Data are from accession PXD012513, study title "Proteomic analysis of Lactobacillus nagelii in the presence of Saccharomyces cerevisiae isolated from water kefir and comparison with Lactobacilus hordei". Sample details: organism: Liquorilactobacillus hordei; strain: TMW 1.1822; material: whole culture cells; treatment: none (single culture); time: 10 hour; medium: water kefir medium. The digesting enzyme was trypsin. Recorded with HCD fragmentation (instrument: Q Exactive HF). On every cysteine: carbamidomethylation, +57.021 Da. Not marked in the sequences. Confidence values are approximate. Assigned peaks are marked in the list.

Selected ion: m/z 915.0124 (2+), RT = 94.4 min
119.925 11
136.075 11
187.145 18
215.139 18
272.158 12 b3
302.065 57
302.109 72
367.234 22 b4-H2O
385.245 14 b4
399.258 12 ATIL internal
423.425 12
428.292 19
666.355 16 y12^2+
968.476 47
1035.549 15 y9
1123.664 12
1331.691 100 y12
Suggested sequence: VATILPQAGFSQDQLLK - highly likely
PTMs: none
Theoretical neutral mass: 1828.0094 Da
Intensity explained: 41%
Bond coverage: 4 of 16
Source protein: Cd(2+)-exporting ATPase (BSQ50_11965, A0A3Q8CE83)
Position in protein: 316-332